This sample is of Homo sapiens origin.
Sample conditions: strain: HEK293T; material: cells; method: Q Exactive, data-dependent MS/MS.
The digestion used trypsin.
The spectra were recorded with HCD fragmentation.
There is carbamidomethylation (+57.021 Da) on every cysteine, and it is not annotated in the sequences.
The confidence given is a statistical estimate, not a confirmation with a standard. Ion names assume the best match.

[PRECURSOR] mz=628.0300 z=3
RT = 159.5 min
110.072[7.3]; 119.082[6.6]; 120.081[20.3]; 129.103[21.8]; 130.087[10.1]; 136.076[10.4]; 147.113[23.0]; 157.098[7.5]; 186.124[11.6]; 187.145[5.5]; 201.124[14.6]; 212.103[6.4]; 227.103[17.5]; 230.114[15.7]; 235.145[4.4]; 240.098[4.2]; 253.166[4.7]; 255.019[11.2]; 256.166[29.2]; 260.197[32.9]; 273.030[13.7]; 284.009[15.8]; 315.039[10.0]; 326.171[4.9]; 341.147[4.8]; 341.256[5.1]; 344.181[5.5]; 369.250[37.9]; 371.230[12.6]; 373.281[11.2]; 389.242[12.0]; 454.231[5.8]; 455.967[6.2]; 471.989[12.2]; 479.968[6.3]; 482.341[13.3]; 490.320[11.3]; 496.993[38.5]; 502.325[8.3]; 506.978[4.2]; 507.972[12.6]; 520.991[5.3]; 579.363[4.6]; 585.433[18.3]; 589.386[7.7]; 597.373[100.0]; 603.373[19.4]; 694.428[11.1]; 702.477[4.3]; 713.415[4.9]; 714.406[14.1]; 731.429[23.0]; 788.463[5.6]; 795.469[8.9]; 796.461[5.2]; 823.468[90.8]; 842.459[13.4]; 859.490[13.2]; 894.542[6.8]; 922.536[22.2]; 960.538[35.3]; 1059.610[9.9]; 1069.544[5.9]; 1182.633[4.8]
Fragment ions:
147.113 → y1 +K
260.197 → y2 +L
389.242 → y3 +E
502.325 → y4 +I
603.373 → y5 +T
731.429 → y6 +Q
859.490 → y7 +Q
960.538 → y8 +T
1059.610 → y9 +V
482.341 → b4
597.373 → b5 +D
694.428 → b6 +P
823.468 → b7 +E
922.536 → b8 +V
129.103 → y1-H2O
130.087 → y1-NH3
371.230 → y3-H2O
713.415 → y6-H2O
714.406 → y6-NH3
842.459 → y7-NH3
253.166 → b2-NH3
579.363 → b5-H2O
795.469 → a7
894.542 → a8
201.124 → internal VT
212.103 → internal TQ-H2O
227.103 → internal PE
230.114 → internal TQ
326.171 → internal LDP
344.181 → internal TIE
Putative peptide: LRVLDPEVTQQTIELK, very strong
Formula: C83H144N22O27
Monoisotopic mass: 1881.0571 Da
Precursor mass error: +5.9 ppm
Intensity explained: 61%
Cleavages seen: 12 of 15
Species: Homo sapiens
Observed mass: 1881.068 Da
Order not fixed by the main ion series: L1-L4